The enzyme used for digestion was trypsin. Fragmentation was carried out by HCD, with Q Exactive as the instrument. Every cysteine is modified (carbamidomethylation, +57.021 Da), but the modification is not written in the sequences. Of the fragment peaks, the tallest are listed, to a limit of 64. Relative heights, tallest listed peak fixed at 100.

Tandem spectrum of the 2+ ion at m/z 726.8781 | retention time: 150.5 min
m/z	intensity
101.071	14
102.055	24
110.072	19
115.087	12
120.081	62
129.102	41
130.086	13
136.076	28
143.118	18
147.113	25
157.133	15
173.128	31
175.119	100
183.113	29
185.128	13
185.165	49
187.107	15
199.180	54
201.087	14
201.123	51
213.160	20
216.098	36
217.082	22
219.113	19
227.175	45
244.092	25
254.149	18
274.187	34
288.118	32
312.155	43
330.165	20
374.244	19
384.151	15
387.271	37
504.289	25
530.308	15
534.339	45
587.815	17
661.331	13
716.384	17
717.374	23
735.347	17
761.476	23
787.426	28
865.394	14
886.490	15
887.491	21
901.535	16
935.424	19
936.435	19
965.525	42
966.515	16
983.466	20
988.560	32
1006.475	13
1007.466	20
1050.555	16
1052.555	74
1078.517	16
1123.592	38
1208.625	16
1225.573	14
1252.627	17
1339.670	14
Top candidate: ISEASGM[+15.9949]NLFLVR
P(correct): 99%
Alternative assignments: none in contention
Modified residues: oxidation on M7 | Calculated monoisotopic mass: 1451.7443 Da | Backbone bonds with an ion: 9 of 12 | Precursor neutral mass: 1451.742 Da | Stretches of unproven order: G6-L9
Fragment assignments: 102.06 = imm E | 120.08 = imm F | 173.13 = a2 | 175.12 = y1 | 183.11 = b2-H2O | 185.17 = LV-CO internal | 201.09 = EA internal | 201.12 = b2 | 213.16 = LV internal | 216.10 = ASG internal | 217.08 = SE internal | 274.19 = y2 | 288.12 = SEA internal | 312.16 = b3-H2O | 330.17 = b3 | 374.24 = LFL internal | 387.27 = y3 | 534.34 = y4 | 661.33 = y12-H2O++ | 965.53 = y8 | 988.56 = y9-CH4SO | 1052.56 = y9 | 1123.59 = y10 | 1252.63 = y11 | 1339.67 = y12